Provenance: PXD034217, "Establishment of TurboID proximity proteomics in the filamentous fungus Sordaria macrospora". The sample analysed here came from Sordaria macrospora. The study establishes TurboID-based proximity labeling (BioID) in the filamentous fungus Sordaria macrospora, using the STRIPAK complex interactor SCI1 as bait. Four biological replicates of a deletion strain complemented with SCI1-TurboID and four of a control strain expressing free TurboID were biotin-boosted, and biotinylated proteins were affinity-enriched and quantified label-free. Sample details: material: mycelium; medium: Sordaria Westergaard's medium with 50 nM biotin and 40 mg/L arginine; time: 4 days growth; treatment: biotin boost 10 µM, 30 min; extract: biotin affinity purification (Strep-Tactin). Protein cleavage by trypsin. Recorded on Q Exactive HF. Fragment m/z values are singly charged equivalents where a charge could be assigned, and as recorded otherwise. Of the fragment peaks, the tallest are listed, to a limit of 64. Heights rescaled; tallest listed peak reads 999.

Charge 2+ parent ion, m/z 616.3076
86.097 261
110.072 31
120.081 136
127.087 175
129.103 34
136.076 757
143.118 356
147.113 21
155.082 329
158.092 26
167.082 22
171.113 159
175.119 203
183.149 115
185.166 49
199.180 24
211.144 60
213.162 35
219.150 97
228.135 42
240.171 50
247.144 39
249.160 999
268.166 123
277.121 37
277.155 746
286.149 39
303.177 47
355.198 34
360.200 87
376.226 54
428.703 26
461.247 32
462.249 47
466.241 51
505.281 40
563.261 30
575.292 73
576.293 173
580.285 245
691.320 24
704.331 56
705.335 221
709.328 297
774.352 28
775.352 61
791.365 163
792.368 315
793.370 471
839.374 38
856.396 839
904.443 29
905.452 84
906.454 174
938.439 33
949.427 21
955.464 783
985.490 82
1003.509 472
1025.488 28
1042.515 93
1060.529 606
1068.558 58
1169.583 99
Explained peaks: Imm-L/I = 86.097; Imm-F = 120.081; Imm-Y = 136.076; y(1)-NH3 = 158.092; y(1) = 175.119; internal LV-CO = 185.166; internal LV = 213.162; internal VF-CO = 219.150; internal VF = 247.144; a(2) = 249.160; internal FE = 277.121; b(2) = 277.155; y(2)-NH3 = 286.149; y(2) = 303.177; b(3) = 376.226; y(6)^2 = 428.703; y(3) = 466.241; b(4)-H2O = 505.281; y(4)-NH3 = 563.261; y(4) = 580.285; y(5)-H2O = 691.320; y(5) = 709.328; y(6)-NH3 = 839.374; y(6) = 856.396; y(7)-NH3 = 938.439; y(7) = 955.464; y(8) = 1068.558
Suggested sequence: YLVFENYQR - secure
Formula: C58H82N14O16
Cleavages seen: 8 of 8
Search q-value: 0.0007
Protein match: arginyltransferase (SMACR_12593, A0A8S8ZGI7)
Species: Sordaria macrospora
Measured neutral mass: 1230.601 Da
Order not shown by the fragments: none